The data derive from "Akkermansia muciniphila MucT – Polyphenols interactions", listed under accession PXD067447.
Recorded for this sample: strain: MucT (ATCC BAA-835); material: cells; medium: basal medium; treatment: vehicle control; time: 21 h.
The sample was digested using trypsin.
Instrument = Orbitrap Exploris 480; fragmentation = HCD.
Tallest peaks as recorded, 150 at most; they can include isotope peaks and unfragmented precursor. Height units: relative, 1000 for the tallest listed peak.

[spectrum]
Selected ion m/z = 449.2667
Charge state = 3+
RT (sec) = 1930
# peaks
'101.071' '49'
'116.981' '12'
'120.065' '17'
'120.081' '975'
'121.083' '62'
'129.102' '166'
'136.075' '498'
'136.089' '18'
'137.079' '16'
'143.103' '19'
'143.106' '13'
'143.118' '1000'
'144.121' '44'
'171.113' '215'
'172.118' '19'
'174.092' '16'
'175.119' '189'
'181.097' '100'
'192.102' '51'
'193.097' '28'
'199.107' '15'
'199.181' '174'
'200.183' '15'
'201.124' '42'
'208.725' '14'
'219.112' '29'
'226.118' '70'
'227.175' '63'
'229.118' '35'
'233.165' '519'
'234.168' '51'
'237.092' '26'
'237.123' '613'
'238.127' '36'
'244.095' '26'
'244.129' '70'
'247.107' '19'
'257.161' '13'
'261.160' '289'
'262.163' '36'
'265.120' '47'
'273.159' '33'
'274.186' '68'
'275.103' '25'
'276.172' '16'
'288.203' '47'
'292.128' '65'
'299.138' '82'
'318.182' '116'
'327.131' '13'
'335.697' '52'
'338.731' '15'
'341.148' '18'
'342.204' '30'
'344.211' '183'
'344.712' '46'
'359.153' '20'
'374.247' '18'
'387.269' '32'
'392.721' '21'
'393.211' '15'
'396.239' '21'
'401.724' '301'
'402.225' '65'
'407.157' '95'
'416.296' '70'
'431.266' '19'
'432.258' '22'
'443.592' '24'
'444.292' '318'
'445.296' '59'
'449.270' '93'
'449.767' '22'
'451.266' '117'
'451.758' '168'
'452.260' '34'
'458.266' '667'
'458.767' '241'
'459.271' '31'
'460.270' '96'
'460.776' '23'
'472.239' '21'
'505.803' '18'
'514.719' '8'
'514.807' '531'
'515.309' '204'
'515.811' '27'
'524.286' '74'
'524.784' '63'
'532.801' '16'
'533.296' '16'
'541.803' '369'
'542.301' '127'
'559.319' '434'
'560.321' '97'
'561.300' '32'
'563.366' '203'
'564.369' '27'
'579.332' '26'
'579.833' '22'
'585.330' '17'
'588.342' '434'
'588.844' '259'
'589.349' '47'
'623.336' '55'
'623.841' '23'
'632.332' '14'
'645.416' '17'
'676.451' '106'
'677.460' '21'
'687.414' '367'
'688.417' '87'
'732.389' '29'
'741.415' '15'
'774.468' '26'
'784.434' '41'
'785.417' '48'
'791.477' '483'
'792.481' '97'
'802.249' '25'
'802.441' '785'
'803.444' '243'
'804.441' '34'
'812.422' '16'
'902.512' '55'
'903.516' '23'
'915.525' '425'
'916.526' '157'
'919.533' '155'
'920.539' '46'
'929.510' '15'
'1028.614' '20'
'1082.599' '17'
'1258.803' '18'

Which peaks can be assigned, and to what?
y1 at 175.119; y2 at 274.186; y3 at 387.269; y4 at 444.292; y5 at 559.319; y6 at 687.414; y6 2+ at 344.211; y7 at 802.441; y7 2+ at 401.724; y8 at 915.525; y8 2+ at 458.266; y9 at 1028.614; y9 2+ at 514.807; y10 2+ at 588.342; b2 at 171.113; b3 at 318.182; b4 at 431.266; y2-NH3 at 257.161; y6-NH3 2+ at 335.697; y7-H2O at 784.434; y7-NH3 at 785.417; y7-H2O 2+ at 392.721; y7-NH3 2+ at 393.211; y9-H2O 2+ at 505.803; y10-H2O 2+ at 579.332; a2 at 143.118; p-NH3 3+ at 443.592; LI-CO internal at 199.181; ID-CO internal at 201.124; LI internal at 227.175; ID internal at 229.118; LF-CO internal at 233.165; DK internal at 244.129; LF internal at 261.160; LID internal at 342.204; DKD internal at 359.153; IDKD internal at 472.239; F immonium at 120.081; F immonium M+1 at 121.083; a2 M+1 at 144.121; b2 M+1 at 172.118; LI-CO internal M+1 at 200.183; LF-CO internal M+1 at 234.168; LF internal M+1 at 262.163; y6 2+ M+1 at 344.712; y7 2+ M+1 at 402.225; y4 M+1 at 445.296; y8 2+ M+1 at 458.767; y8 2+ M+2 at 459.271; y9 2+ M+1 at 515.309; y9 2+ M+2 at 515.811; y5 M+1 at 560.321; y10-H2O 2+ M+1 at 579.833; y10 2+ M+1 at 588.844; y10 2+ M+2 at 589.349; y6 M+1 at 688.417; y7 M+1 at 803.444; y7 M+2 at 804.441; y8 M+1 at 916.526

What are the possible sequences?
GLFLIDKDGIVR (0.99)
Likely interfering peptide: TYYQDIFKLR, 3+, precursor 449.58. Ions: b2 at 265.120; y2 at 288.203; y3 at 416.296; y4 at 563.366; y5 at 676.451; y6 at 791.477; y7 at 919.533; y8 at 1082.599